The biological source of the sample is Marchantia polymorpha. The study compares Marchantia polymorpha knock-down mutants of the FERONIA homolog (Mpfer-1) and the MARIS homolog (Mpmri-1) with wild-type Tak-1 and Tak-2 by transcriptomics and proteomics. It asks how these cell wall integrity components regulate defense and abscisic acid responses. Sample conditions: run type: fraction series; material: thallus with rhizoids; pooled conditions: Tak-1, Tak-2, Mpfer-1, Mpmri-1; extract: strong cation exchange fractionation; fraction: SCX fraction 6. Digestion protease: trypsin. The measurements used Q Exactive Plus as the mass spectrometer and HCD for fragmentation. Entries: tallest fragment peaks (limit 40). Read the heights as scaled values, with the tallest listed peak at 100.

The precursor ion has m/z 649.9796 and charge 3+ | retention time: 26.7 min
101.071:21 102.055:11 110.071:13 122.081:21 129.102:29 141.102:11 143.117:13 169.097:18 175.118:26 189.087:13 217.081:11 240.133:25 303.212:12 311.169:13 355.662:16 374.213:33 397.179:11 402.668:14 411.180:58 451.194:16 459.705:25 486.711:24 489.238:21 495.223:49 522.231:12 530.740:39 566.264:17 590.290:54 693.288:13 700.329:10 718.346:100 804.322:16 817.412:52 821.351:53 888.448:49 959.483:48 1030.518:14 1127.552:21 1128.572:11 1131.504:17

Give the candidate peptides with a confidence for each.
PSHQENQPAAAVQTDAQR - confident, 99%

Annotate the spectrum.
immonium Q 101.071 | immonium E 102.055 | immonium H 110.071 | internal PA-CO 141.102 | internal PA 169.097 | y1 175.118 | internal TD-CO 189.087 | internal TD 217.081 | internal PAA 240.133 | internal PAAA 311.169 | y3 374.213 | b7-NH3^2 402.668 | b7^2 411.180 | b8-NH3^2 451.194 | b8^2 459.705 | b9-NH3^2 486.711 | y4 489.238 | b9^2 495.223 | b10-NH3^2 522.231 | b10^2 530.740 | b11^2 566.264 | y5 590.290 | b6 693.288 | y6-H2O 700.329 | y6 718.346 | b7-NH3 804.322 | y7 817.412 | b7 821.351 | y8 888.448 | y9 959.483 | y10 1030.518 | b11 1131.504

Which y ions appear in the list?
y1, y3, y4, y5, y6, y7, y8, y9 and y10.